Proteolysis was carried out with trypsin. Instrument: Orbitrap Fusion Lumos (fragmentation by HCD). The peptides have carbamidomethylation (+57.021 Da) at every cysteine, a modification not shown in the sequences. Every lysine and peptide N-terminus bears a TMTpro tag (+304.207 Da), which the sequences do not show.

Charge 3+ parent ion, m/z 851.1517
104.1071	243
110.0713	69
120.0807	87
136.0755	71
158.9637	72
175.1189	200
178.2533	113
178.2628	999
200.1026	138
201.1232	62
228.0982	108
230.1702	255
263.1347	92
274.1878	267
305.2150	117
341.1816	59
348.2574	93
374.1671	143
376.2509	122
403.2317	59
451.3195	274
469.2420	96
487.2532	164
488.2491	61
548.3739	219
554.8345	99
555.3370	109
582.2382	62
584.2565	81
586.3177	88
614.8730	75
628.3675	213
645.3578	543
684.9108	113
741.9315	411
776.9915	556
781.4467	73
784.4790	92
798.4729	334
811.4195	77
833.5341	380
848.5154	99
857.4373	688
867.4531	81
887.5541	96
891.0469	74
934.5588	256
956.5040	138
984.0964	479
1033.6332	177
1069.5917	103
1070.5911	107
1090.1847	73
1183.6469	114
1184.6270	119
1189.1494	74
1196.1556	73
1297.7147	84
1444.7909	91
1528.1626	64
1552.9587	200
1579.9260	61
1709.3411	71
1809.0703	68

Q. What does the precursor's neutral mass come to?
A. The calculation (m/z − 1.00728) × 3 returns 2550.433 Da.

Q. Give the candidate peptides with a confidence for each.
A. AGKNEFLNLVPDIEEVR 0.99

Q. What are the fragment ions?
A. 120.0807 immonium F | 175.1189 y1 | 274.1878 y2 | 305.2150 cleaved tag | 348.2574 a1 | 376.2509 b1 | 403.2317 y3 | 554.8345 b5++ | 555.3370 b5++ M+1 | 584.2565 internal PDIEE | 628.3675 b6++ | 645.3578 y5 | 684.9108 b7++ | 741.9315 b8++ | 798.4729 b9++ | 857.4373 y7 | 956.5040 y8 | 1069.5917 y9 | 1070.5911 y9 M+1

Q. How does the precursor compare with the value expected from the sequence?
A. Against the calculated m/z of 851.1507, the error is +1.2 ppm.

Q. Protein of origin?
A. Kinesin-like protein KIF1B (Kif1b, Q60575), residues 1681 to 1697.

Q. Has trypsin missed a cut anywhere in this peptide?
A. 1, on the C-terminal side of K3.

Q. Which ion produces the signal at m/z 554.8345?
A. It is b5++ at m/z 554.8345: the first 5 residues (AGKNE), charge 2+.